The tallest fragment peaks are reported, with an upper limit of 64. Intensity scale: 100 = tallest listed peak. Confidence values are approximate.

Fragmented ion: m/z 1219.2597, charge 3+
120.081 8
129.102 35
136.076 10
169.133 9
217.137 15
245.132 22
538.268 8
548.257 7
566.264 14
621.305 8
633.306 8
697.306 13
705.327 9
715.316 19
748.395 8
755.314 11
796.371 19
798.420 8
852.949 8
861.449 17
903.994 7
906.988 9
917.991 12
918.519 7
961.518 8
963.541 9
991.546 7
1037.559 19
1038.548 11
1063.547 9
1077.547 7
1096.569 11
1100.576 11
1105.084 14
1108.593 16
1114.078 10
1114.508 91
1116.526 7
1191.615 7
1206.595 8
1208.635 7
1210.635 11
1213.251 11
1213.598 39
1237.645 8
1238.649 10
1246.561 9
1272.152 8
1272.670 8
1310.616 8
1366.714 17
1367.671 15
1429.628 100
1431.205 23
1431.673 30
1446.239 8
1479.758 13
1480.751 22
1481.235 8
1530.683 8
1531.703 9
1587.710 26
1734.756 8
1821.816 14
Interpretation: LMYSAMVKLAEELKNISFGTPSMPVYCNYEAR [near certain]
Mods: none | Calculated mass: 3654.7595 Da | Intensity explained: 64% | Cleavages seen: 17 of 31 | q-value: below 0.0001 | Taxon: Akkermansia muciniphila | Precursor neutral mass: 3654.757 Da | Residues whose order the peaks leave open: L1-M2, Y3-A5, K8-L9, E12-L13, K14-N15, P21-M23, P24-Y26, C27-N28, Y29-R32
Ion assignments: imm F = 120.081 | imm Y = 136.076 | a2 = 217.137 | b2 = 245.132 | y4 = 538.268 | b5-H2O = 548.257 | b5 = 566.264 | b6 = 697.306 | y12++ = 715.316 | y6 = 755.314 | b7 = 796.371 | b15-NH3++ = 852.949 | b15++ = 861.449 | b16++ = 917.991 | b17++ = 961.518 | b9 = 1037.559 | b19++ = 1063.547 | b20-H2O++ = 1105.084 | b10 = 1108.593 | b20++ = 1114.078 | y9 = 1114.508 | p-H2O+++ = 1213.251 | p-NH3+++ = 1213.598 | b11 = 1237.645 | b11 isotope = 1238.649 | y12 = 1429.628 | b13 = 1479.758 | b13 isotope = 1480.751 | y13 = 1530.683 | y14 = 1587.710 | y15 = 1734.756 | y16 = 1821.816

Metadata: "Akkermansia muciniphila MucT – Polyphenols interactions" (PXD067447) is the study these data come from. Origin (species): Akkermansia muciniphila ATCC BAA-835. Sample conditions: strain: MucT (ATCC BAA-835); material: cells; medium: basal medium; treatment: vehicle control; time: 21 h. The proteins were cleaved with trypsin. Instrument: Orbitrap Exploris 480; fragmentation: HCD.